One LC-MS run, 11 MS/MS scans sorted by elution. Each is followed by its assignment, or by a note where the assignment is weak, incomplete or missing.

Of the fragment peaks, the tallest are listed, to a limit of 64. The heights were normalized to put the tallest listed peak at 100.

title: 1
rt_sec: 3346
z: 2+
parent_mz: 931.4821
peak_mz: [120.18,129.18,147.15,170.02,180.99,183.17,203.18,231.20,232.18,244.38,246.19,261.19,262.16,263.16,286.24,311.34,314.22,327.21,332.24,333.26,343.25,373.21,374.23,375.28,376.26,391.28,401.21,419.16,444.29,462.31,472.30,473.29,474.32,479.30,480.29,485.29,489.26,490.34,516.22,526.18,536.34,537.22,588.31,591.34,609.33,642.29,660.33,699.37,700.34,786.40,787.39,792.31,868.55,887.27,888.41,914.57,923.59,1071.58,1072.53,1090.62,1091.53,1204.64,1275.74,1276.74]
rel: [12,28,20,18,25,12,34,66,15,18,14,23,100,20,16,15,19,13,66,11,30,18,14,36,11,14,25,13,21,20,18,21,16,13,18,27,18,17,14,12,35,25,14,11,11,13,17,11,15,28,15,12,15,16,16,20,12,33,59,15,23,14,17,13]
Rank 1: NM[+15.9949]INVALNNGTLQ[-17.0265]HPVK
Reliability: very low, 30%
Alternative assignments: NM[+15.9949]INVALNN[-17.0265]GTLQHPVK [very low, 20%]; NM[+15.9949]INVALN[-17.0265]NGTLQHPVK [very low, 20%]; something unlisted [very low, 30%]
Too few site-determining ions to place the modification firmly.
Peak annotations for the first candidate: y1 = 147.15, y2 = 246.19, y3 = 343.25, y4 = 480.29, y5 = 591.34, y10 = 1090.62, b2 = 262.16, b3 = 375.28, b4 = 489.26, b5 = 588.31, y1-H2O = 129.18, y4-H2O = 462.31, b4-NH3 = 472.30, b6-NH3 = 642.29, b8-H2O = 868.55, b3 13C = 376.26

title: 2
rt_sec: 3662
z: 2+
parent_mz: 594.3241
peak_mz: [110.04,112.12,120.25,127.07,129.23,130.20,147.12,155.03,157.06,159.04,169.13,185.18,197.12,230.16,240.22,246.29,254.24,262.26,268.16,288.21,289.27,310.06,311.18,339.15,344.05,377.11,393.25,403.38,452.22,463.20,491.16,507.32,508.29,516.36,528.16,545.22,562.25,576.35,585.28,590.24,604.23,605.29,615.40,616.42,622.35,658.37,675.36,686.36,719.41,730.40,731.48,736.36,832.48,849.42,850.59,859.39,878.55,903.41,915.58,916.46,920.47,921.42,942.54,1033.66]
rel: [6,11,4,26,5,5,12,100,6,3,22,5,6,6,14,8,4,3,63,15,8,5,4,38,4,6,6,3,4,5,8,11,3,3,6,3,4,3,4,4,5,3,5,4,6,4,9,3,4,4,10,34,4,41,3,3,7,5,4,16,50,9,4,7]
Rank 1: [+26.0157]-AGIALNDNFVK
Reliability: high, 90%
Peak annotations: y1 = 147.12, y2 = 246.29, y3 = 393.25, y4 = 507.32, y5 = 622.35, y6 = 736.36, y7 = 849.42, y8 = 920.47, y9 = 1033.66, b2 = 155.03, b3 = 268.16, b4 = 339.15, b5 = 452.22, b9 = 942.54, y5-H2O = 604.23, y6-NH3 = 719.41, y7-NH3 = 832.48, y8-NH3 = 903.41, a2 = 127.07, a3 = 240.22, prec-H2O++ = 585.28, y4 13C = 508.29, y7 13C = 850.59, y8 13C = 921.42

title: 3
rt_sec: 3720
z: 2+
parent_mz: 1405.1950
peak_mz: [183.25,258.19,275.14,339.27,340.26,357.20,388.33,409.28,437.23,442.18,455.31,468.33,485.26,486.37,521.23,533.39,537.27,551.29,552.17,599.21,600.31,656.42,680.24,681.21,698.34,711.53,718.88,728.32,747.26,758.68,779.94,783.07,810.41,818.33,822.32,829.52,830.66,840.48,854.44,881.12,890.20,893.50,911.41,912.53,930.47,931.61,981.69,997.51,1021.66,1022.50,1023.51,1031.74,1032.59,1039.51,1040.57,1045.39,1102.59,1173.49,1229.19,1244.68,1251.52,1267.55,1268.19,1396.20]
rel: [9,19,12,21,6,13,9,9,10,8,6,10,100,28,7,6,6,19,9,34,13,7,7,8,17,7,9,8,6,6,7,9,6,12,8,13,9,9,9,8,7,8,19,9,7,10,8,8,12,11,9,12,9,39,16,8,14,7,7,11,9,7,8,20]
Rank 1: AEGHNFK[+57.0215]AQPDLAEAAATTTENPLQK
Reliability: moderate, 65%
Alternative assignments: something unlisted [very low, 35%]
Peak annotations: y2 = 275.14, y3 = 388.33, y4 = 485.26, y5 = 599.21, y6 = 728.32, y7 = 829.52, y8 = 930.47, y9 = 1031.74, y10 = 1102.59, y11 = 1173.49, y12 = 1244.68, b3 = 258.19, b6 = 656.42, b13++ = 718.88, b16++ = 854.44, b17++ = 890.20, y4-NH3 = 468.33, y6-NH3 = 711.53, b2-H2O = 183.25, prec-H2O++ = 1396.20, y4 13C = 486.37, y5 13C = 600.31, y7 13C = 830.66, y9 13C = 1032.59

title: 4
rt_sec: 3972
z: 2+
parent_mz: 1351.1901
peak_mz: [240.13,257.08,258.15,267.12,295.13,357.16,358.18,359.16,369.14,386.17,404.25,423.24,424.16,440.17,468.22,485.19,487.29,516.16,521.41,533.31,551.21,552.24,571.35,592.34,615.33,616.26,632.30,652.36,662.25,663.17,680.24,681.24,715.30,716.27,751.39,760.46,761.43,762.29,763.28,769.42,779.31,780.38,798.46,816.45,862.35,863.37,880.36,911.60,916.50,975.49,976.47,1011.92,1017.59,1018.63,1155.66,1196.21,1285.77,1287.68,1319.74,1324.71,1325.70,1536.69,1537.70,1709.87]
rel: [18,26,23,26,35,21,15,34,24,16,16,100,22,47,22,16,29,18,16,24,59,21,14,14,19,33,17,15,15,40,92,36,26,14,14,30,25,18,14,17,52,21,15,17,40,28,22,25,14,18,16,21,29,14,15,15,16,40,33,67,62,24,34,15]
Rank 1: M[+15.9949]FQQEVTITAPN[+0.9840]GLHTRPAAQFVK
Reliability: high, 85%
Alternative assignments: something unlisted [very low, 15%]
Elemental formula: C120H189N33O36S
Peak annotations: y4 = 521.41, y5 = 592.34, y7 = 760.46, y8 = 916.50, y9 = 1017.59, y12 = 1324.71, y14 = 1536.69, y17++ = 911.60, b2 = 295.13, b3 = 423.24, b4 = 551.21, b5 = 680.24, b6 = 779.31, b7 = 880.36, b4-H2O = 533.31, b5-H2O = 662.25, b7-H2O = 862.35, b8-H2O = 975.49, a2 = 267.12, a6 = 751.39, b3 13C = 424.16, b4 13C = 552.24, b5 13C = 681.24, b6 13C = 780.38, y9 13C = 1018.63, y12 13C = 1325.70

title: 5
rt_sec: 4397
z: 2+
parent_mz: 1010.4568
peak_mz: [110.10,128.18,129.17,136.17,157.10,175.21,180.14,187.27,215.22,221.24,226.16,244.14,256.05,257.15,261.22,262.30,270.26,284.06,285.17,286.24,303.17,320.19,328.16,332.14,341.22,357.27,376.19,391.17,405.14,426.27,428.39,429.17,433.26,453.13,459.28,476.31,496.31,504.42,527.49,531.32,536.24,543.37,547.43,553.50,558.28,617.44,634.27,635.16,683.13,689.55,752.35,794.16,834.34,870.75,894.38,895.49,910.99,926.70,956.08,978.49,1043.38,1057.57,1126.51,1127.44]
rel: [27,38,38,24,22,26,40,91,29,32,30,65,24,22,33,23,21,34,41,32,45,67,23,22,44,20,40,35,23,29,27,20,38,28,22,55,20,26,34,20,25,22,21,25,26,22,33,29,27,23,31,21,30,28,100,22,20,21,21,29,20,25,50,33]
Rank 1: YGVIALGDSSYPNFC[+57.0215]N[+0.9840]GGK
Reliability: high, 95%
Elemental formula: C89H130N22O30S
Peak annotations: y3 = 261.22, y4 = 376.19, y5 = 536.24, y8 = 894.38, y9 = 1057.57, b2 = 221.24, b3 = 320.19, b4 = 433.26, b5 = 504.42, b6 = 617.44, b11 = 1126.51, a5 = 476.31, y8 13C = 895.49, b11 13C = 1127.44

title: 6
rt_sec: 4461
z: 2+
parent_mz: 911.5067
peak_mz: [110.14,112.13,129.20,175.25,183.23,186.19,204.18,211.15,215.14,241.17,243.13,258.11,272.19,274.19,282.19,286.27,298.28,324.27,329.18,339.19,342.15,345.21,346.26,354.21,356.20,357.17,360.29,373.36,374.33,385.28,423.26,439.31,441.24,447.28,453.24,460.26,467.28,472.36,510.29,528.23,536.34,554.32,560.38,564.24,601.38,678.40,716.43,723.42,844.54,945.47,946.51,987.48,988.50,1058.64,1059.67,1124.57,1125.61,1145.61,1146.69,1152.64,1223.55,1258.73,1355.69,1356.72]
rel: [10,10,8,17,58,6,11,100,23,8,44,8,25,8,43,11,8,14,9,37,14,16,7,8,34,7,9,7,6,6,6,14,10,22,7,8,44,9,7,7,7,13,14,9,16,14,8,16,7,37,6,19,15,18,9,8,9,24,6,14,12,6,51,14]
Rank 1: [+26.0157]-IAAGQPLSITQDEVVVR
Reliability: high, 90%
Peak annotations: y1 = 175.25, y2 = 274.19, y3 = 373.36, y4 = 472.36, y5 = 601.38, y6 = 716.43, y7 = 844.54, y8 = 945.47, y9 = 1058.64, y10 = 1145.61, y11 = 1258.73, y12 = 1355.69, y12++ = 678.40, b2 = 211.15, b3 = 282.19, b4 = 339.19, b5 = 467.28, b6 = 564.24, y3-NH3 = 356.20, a1 = 112.13, a2 = 183.23, a5 = 439.31, a6 = 536.34, y3-NH3 13C = 357.17, y8 13C = 946.51, y9 13C = 1059.67, y10 13C = 1146.69, y12 13C = 1356.72

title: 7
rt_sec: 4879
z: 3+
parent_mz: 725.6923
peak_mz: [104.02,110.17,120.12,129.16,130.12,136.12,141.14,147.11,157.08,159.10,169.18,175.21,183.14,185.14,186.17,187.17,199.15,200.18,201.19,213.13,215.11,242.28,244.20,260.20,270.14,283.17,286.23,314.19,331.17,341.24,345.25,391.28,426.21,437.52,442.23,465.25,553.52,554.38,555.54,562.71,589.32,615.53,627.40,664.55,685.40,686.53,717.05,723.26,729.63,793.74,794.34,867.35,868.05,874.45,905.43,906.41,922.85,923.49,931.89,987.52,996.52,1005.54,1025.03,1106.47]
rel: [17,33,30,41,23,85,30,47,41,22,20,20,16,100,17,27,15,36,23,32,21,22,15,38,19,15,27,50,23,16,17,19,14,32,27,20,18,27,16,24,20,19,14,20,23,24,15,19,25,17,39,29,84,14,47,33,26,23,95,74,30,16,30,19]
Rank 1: [+26.0157]-TGEQFERPVTVGYMYMLK
Reliability: high, 90%
Peak annotations: y1 = 147.11, y2 = 260.20, y3 = 391.28, y4 = 554.38, y5 = 685.40, y7 = 905.43, y9++ = 553.52, y12++ = 729.63, y13++ = 794.34, y14++ = 867.35, y15++ = 931.89, b2 = 185.14, b3 = 314.19, b4 = 442.23, b5 = 589.32, b7 = 874.45, y1-H2O = 129.16, y2-H2O = 242.28, a2 = 157.08, b12++ or y16+++ = 664.55, imm(M) = 104.02, imm(F) = 120.12, imm(Y) = 136.12, y7 13C = 906.41

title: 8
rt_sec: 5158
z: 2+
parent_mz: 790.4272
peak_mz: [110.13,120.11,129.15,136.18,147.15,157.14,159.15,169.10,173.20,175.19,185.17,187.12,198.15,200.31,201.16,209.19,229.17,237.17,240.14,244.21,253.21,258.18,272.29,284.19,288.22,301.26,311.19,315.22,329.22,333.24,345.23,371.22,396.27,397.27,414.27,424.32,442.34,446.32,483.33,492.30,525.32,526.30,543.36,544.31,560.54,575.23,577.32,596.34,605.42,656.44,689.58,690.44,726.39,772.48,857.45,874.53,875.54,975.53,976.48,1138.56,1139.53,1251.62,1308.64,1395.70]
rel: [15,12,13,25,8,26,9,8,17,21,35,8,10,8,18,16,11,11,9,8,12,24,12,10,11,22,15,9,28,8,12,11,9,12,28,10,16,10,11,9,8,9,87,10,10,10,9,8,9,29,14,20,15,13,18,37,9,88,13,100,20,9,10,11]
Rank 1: LASGLYTW[+31.9898]LPTGLR
Reliability: high, 90%
Elemental formula: C73H114N18O21
Peak annotations: y1 = 175.19, y2 = 288.22, y3 = 345.23, y4 = 446.32, y5 = 543.36, y6 = 656.44, y7 = 874.53, y8 = 975.53, y9 = 1138.56, y10 = 1251.62, y11 = 1308.64, y12 = 1395.70, b2 = 185.17, b3 = 272.29, b4 = 329.22, b5 = 442.34, b6 = 605.42, y5-H2O = 525.32, y5-NH3 = 526.30, y7-NH3 = 857.45, b4-H2O = 311.19, b5-H2O = 424.32, a3 = 244.21, a4 = 301.26, a5 = 414.27, a6 = 577.32, a2 or y1-H2O = 157.14, imm(Y) = 136.18, y5 13C = 544.31, y7 13C = 875.54, y8 13C = 976.48, y9 13C = 1139.53

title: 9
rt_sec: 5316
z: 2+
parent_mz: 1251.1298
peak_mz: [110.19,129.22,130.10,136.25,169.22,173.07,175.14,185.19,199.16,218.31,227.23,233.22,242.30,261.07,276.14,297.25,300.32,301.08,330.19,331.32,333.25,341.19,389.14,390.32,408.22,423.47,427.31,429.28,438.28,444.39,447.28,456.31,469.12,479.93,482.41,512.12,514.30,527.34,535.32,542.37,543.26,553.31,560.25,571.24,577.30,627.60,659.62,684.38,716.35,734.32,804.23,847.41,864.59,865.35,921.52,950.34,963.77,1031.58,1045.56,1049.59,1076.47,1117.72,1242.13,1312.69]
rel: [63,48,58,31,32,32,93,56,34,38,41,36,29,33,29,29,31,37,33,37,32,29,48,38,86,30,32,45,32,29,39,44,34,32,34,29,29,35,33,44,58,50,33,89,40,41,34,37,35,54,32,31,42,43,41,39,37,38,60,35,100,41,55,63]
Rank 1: [+42.0106]-LDHYYLNDIPGLSNPTSEVLAK
Reliability: very low, 35%
Alternative assignments: something unlisted [moderate, 65%]
Peak annotations: y3 = 331.32, y10 = 1045.56, y13 = 1312.69, b3 = 408.22, b4 = 571.24, b5 = 734.32, b6 = 847.41, b8 = 1076.47, b5-H2O = 716.35, prec-H2O++ = 1242.13, imm(H) = 110.19

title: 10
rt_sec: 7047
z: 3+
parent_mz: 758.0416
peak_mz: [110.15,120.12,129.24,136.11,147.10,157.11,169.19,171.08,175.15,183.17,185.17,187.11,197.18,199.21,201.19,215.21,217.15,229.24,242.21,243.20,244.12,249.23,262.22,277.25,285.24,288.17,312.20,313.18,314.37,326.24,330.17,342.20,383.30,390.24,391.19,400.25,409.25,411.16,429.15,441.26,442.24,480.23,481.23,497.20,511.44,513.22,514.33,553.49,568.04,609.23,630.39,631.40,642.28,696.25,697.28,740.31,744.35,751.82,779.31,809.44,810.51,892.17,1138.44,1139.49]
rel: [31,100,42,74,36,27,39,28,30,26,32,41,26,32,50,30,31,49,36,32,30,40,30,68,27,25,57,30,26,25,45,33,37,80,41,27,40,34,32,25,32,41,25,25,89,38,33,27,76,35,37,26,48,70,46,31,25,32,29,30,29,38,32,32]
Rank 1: VRQEEHIELIASEN[+0.9840]YTSPR
Reliability: moderate, 80%
Alternative assignments: something unlisted [very low, 20%]
Peak annotations: y1 = 175.15, y10 = 1138.44, y16+++ = 630.39, b5 = 642.28, b6 = 779.31, b6++ = 390.24, b8++ = 511.44, b9++ = 568.04, y1-H2O = 157.11, b4 or y9++ = 513.22, imm(H) = 110.15, imm(Y) = 136.11

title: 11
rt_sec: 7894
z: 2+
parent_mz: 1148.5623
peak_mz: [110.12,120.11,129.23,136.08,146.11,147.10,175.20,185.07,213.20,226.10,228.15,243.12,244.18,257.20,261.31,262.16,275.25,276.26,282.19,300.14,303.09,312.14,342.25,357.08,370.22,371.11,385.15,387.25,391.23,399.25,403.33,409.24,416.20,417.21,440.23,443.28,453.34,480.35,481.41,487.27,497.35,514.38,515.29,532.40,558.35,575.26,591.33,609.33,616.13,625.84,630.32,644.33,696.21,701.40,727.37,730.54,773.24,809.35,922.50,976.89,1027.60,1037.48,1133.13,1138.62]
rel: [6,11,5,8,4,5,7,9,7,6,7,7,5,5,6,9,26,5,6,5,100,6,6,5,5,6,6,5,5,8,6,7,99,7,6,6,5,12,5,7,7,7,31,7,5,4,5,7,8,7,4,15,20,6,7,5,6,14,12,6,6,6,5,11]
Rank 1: [+26.0157]-FELVEGTDQITDLLSEAFDK
Reliability: high, 90%
Source protein: Uncharacterized protein (SPN3US_0212, G5DEV5)
Peak annotations: y1 = 147.10, y2 = 262.16, y3 = 409.24, y4 = 480.35, y5 = 609.33, y6 = 696.21, y7 = 809.35, y8 = 922.50, y9 = 1037.48, y10 = 1138.62, b2 = 303.09, b3 = 416.20, b4 = 515.29, b5 = 644.33, b6 = 701.40, y3-H2O = 391.23, y5-H2O = 591.33, b3-NH3 = 399.25, b4-H2O = 497.35, b9-H2O = 1027.60, a1 = 146.11, a2 = 275.25, a4 = 487.27, imm(F) = 120.11, b3 13C = 417.21, y4 13C = 481.41

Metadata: Taxon: Salmonella phage SPN3US. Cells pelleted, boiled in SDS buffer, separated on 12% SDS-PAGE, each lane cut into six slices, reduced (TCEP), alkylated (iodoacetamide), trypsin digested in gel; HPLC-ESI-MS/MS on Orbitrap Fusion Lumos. Conditions of this sample: material: cells; medium: M9CA medium with glucose. Proteins were proteolysed with trypsin. For these measurements the instrument was Orbitrap Fusion Lumos. Low-resolution MS/MS; allow 0.5 m/z on fragment masses.